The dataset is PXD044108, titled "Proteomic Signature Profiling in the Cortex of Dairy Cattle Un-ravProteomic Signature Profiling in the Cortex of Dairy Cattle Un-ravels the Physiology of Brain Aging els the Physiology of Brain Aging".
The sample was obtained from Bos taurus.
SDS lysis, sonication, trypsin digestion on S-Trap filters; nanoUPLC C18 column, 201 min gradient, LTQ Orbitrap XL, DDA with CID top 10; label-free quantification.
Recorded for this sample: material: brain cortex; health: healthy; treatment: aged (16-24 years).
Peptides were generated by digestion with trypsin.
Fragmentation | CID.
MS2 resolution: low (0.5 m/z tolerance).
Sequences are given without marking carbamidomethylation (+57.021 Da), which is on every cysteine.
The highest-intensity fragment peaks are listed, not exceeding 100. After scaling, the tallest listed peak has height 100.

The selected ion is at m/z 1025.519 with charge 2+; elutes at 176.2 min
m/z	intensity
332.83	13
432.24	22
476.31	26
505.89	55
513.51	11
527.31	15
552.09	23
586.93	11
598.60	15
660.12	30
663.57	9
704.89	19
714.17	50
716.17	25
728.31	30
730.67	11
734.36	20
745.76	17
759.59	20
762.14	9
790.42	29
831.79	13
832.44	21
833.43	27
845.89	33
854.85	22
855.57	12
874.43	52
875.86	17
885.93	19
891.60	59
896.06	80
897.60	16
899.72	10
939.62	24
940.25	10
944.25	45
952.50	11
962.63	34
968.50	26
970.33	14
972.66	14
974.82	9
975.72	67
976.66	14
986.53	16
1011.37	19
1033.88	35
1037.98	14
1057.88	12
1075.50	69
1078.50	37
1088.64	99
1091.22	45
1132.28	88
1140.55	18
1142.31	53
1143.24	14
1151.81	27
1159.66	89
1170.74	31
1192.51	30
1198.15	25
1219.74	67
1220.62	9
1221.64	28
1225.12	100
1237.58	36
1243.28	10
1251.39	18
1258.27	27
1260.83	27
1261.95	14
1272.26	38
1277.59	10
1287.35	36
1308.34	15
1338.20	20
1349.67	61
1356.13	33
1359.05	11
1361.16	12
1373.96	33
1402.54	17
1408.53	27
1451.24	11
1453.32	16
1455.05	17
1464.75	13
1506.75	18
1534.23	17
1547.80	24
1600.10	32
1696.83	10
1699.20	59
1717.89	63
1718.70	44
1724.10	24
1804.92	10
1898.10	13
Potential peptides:
#1 SEMEEALTAITEELAVSVK	almost certain
Modified residues: none; Formula: C87H148N20O34S; Explained intensity: 26%; Backbone bonds with an ion: 10 of 18; Organism: Bos taurus
Peak identities:
  432.24 y4
  874.43 y8
  975.72 y9
  1088.64 y10
  1159.66 y11
  1260.83 y12
  1373.96 y13
  790.42 b7
  891.60 b8
  962.63 b9
  1075.50 b10
  1547.80 b14
  1717.89 b16
  1804.92 b17
  976.66 y9 13C
  1261.95 y12 13C
  1718.70 b16 13C